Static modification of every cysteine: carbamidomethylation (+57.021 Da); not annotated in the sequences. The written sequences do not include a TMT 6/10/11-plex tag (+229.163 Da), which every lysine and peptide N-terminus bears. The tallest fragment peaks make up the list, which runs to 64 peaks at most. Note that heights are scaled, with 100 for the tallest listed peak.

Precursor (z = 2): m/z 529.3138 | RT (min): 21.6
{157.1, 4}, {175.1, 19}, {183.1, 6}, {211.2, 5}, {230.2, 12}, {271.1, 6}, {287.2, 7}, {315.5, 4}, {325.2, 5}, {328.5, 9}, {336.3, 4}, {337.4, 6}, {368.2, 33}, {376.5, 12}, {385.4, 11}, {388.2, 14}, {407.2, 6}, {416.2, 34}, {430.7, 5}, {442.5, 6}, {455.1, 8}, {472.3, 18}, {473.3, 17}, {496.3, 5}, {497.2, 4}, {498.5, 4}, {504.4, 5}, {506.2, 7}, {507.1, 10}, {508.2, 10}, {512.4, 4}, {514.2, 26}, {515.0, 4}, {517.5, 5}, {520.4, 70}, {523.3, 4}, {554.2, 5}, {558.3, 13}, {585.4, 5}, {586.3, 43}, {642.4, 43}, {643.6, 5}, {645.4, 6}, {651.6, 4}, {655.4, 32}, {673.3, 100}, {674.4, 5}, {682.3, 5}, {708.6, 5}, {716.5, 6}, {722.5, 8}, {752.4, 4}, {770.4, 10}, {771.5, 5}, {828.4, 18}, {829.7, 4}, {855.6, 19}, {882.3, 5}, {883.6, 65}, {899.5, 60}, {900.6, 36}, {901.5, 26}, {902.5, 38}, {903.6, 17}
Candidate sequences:
  GEGISPLR | 99%
PTMs: only the fixed ones
Precursor error: -0.0 ppm
Explained intensity: 55%
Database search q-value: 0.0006
Protein's organism: Mus musculus
Order not fixed by the main ion series: none
Marked peaks: [(175.1, "y1+"), (472.3, "y4+"), (585.4, "y5+"), (642.4, "y6+"), (287.2, "b1+"), (416.2, "b2+"), (473.3, "b3+"), (586.3, "b4+"), (673.3, "b5+"), (770.4, "b6+"), (883.6, "b7+"), (157.1, "y1-H2O+"), (271.1, "y2-NH3+"), (368.2, "y3-NH3+"), (655.4, "b5-H2O+"), (752.4, "b6-H2O+"), (388.2, "a2+"), (558.3, "a4+"), (645.4, "a5+"), (520.4, "precursor-H2O++"), (643.6, "y6+ isotope"), (674.4, "b5+ isotope")]

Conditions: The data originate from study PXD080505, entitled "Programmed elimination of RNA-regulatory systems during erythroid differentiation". The study covers Homo sapiens and Mus musculus. Recorded for this sample: material: sorted blood reticulocytes; method: TMT multiplexed, SPS-MS3 with FAIMS; fraction: BPRP fraction 12. Protease for the digest: trypsin. Fragment ions were generated by CID. MS2 resolution: low (0.5 m/z tolerance).